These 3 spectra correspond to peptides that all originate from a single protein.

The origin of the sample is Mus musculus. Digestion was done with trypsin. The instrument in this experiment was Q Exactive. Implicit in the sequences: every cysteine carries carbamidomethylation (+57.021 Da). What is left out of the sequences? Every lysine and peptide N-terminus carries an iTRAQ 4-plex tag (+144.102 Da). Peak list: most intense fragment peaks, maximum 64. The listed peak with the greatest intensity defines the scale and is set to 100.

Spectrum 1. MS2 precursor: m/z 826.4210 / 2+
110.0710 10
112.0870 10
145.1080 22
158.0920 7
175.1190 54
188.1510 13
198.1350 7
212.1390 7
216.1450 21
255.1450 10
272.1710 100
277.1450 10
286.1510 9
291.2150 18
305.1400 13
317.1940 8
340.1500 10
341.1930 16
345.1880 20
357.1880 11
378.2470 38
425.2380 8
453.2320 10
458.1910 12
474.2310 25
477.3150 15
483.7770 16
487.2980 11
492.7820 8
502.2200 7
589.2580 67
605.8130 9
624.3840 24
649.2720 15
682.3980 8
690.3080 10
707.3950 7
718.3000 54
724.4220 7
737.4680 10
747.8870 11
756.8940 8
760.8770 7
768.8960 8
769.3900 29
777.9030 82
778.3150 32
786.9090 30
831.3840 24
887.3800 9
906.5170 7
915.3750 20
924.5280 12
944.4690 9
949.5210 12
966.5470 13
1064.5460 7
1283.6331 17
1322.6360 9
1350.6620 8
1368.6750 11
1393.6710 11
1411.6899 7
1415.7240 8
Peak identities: 291.2150: y1, 378.2470: y2, 477.3150: y3, 624.3840: y4, 737.4680: y5, 305.1400: b1, 649.2720: b4, 778.3150: b5, 915.3750: b6, 458.1910: b6++, 502.2200: b3-H2O, 277.1450: a1, 887.3800: a6, 110.0710: Imm-H, 145.1080: whole tag
Top hit: CNTEEHIFVSK
Probability correct: 99%

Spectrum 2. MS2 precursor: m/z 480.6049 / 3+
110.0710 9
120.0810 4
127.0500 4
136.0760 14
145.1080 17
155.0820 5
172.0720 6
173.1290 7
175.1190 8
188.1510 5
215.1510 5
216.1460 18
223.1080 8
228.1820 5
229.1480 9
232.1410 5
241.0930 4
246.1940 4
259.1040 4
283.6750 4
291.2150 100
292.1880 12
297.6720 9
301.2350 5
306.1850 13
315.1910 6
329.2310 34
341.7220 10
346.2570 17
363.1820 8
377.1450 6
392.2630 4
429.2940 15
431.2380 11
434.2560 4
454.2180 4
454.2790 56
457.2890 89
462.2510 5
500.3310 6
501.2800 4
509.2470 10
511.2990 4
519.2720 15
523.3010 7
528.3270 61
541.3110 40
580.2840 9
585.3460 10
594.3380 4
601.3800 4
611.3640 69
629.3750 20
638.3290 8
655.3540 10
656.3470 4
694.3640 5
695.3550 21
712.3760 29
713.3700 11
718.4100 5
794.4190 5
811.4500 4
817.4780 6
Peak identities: 291.2150: y1, 454.2790: y2, 541.3110: y3, 655.3540: y4, 712.3760: y5, 811.4500: y6, 216.1460: b1, 329.2310: b2, 457.2890: b3, 528.3270: b4, 629.3750: b5, 523.3010: y3-H2O, 638.3290: y4-NH3, 694.3640: y5-H2O, 695.3550: y5-NH3, 794.4190: y6-NH3, 511.2990: b4-NH3, 611.3640: b5-H2O, 188.1510: a1, 301.2350: a2, 429.2940: a3, 500.3310: a4, 601.3800: a5, 172.0720: internal-GN, 241.0930: internal-GNS-H2O, 259.1040: internal-GNS, 136.0760: Imm-Y, 145.1080: whole tag
Top hit: ALQATVGNSYK
Probability correct: 90%

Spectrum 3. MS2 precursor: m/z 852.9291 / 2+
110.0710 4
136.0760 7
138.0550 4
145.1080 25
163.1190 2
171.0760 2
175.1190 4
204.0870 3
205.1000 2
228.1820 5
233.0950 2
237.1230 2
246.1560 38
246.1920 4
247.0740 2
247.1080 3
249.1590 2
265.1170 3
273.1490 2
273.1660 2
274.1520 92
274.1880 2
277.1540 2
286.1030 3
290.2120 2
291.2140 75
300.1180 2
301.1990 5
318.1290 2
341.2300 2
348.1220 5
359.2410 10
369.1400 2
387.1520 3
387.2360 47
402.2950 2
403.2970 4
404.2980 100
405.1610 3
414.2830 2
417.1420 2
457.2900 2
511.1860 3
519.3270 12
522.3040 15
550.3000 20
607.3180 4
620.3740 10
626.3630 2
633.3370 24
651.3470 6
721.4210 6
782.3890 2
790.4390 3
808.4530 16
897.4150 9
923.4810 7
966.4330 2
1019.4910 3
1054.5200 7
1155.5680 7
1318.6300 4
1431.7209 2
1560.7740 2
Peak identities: 291.2140: y1, 404.2980: y2, 519.3270: y3, 620.3740: y4, 721.4210: y5, 808.4530: y6, 923.4810: y7, 1054.5200: y8, 1155.5680: y9, 1318.6300: y10, 1431.7209: y11, 274.1520: b1, 387.2360: b2, 550.3000: b3, 651.3470: b4, 782.3890: b5, 897.4150: b6, 274.1880: y1-NH3, 790.4390: y6-H2O, 633.3370: b4-H2O, 966.4330: b7-H2O, 246.1560: a1, 359.2410: a2, 522.3040: a3, 205.1000: internal-TM-CO, 233.0950: internal-TM, 237.1230: internal-YT-CO, 247.0740: internal-MD, 247.1080: internal-YT-H2O, 249.1590: internal-IY-CO, 265.1170: internal-YT, 277.1540: internal-IY, 300.1180: internal-TTD-H2O, 318.1290: internal-TTD, 348.1220: internal-TMD, 405.1610: internal-DSTT, 511.1860: internal-YTMD, 136.0760: Imm-Y, 145.1080: whole tag
Top hit: EIYTMDSTTDIK
Probability correct: 99%

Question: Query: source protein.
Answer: Lysosome-associated membrane glycoprotein 1 (Lamp1, P11438).

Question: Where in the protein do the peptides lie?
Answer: EIYTMDSTTDIK (129-140), ALQATVGNSYK (316-326), CNTEEHIFVSK (327-337).

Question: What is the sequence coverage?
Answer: covered=34; length=406 residues; coverage=8%